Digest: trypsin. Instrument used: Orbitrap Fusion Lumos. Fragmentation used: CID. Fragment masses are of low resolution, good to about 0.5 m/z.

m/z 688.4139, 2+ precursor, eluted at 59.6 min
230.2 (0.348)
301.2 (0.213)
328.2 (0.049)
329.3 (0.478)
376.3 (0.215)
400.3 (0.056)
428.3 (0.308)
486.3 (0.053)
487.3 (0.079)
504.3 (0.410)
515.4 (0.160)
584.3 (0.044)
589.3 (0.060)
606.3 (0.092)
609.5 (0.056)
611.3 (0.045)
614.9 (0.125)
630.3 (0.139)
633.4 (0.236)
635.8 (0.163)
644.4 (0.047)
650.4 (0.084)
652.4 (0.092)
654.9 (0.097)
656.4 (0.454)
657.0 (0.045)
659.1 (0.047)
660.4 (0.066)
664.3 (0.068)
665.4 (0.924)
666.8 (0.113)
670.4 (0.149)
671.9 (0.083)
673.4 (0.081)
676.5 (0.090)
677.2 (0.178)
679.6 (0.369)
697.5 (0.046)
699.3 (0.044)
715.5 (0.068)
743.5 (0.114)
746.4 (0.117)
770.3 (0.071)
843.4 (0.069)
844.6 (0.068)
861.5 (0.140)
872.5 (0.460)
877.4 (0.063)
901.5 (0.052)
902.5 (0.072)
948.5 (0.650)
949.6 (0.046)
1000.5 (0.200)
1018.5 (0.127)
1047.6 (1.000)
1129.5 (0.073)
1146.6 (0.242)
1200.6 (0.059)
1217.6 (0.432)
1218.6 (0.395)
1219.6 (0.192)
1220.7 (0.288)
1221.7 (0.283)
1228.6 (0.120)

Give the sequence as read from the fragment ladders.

For the precursor at m/z 688.4139 in charge state 2+, the neutral mass is 1374.813 Da.

The y-ion series, read from the C-terminus, with a start of 19.018 (water plus a proton):
y1 376.3: +357.3 = K(+229.16)
y2 504.3: +128.0 = Q
y3 633.4: +129.1 = E
y4 746.4: +113.0 = L/I
y5 861.5: +115.1 = maybe D
y6 948.5: +87.0 = S
y7 1047.6: +99.1 = V
Going from the last y ion to the whole peptide (MH+): 328.2 = V with the terminal +229.16

Here is the b series, read from the N-terminus and starting from a proton (1.007):
b1 329.3: +328.3 = V with the terminal +229.16
b2 428.3: +99.0 = V
b3 515.4: +87.1 = S
b4 630.3: +114.9 = maybe D
b5 743.5: +113.2 = L/I
b6 872.5: +129.0 = E
b7 1000.5: +128.0 = Q
Gap from the last b ion to MH+ - H2O: 357.3 = K(+229.16)

So far the sequence reads [TMT6plex]-VVS[114.9 Da]LEQK[TMT6plex], with masses in place of the unread parts. L = Leu or Ile.

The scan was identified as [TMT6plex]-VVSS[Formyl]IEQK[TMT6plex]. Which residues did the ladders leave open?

The gap of 114.9 is S[Formyl], calculated 115.027.
Its calculated mass is 1374.812 Da, and the precursor gives 1374.813.

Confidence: 90%
Assignments: a1 301.2, b1 329.3, y1 376.3, a2 400.3, b2 428.3, y2-H2O 486.3, y2 504.3, b3 515.4, b4 630.3, y3 633.4, precursor-H2O^2 679.6, a5 715.5, b5 743.5, y4 746.4, y5-H2O 843.4, y5 861.5, b6 872.5, y6 948.5, y6 isotope 949.6, b7 1000.5, y7 1047.6